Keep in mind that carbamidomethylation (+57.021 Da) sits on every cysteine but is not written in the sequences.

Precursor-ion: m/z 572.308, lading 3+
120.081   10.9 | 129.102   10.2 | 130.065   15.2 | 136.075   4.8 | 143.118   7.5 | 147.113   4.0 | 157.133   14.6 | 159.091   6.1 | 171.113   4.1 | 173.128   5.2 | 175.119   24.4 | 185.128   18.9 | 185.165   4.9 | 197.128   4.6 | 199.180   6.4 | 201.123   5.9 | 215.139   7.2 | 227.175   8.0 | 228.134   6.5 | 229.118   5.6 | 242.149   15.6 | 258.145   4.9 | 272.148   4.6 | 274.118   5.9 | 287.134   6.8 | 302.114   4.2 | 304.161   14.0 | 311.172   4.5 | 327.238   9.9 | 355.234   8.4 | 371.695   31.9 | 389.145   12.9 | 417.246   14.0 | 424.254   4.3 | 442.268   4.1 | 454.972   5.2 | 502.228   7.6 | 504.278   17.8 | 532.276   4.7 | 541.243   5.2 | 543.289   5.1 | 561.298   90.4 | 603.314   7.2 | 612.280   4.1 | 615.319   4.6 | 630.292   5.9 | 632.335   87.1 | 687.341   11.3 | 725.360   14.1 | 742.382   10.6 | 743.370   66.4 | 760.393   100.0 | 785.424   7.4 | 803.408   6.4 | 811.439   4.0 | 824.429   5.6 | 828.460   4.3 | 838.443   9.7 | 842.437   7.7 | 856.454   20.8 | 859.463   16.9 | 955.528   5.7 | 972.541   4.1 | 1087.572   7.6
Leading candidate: LAGLSWDLVQAGSIER
How sure: 99%
Modifications: none | Elemental formula: C76H123N21O24 | Theoretical neutral mass: 1713.9050 Da | Bond coverage: 14 of 15 | Protein's organism: Homo sapiens | Order taken from the database: L1-A2
Fragment assignments:
143.118,int GL-CO
157.133,a(2)
159.091,Imm-W
171.113,int GL
173.128,int LS-CO
175.119,y(1)
185.128,b(2)
201.123,int LS
228.134,int VQ
229.118,int DL
242.149,b(3)
258.145,int GLS
272.148,y(5)-H2O^2
274.118,int SW
287.134,y(2)-NH3
302.114,int WD
304.161,y(2)
327.238,a(4)
355.234,b(4)
371.695,y(7)-H2O^2
389.145,int SWD
417.246,y(3)
424.254,b(5)-H2O
442.268,b(5)
502.228,int LSWD
504.278,y(4)
543.289,y(5)-H2O
561.298,y(5)
632.335,y(6)
725.360,b(7)-H2O
742.382,y(7)-H2O
743.370,b(7)
760.393,y(7)
828.460,a(8)
838.443,b(8)-H2O
842.437,y(8)-NH3
856.454,b(8)
859.463,y(8)
955.528,b(9)
972.541,y(9)
1087.572,y(10)

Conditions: Organism of origin: Homo sapiens. Fragmentation was done with HCD.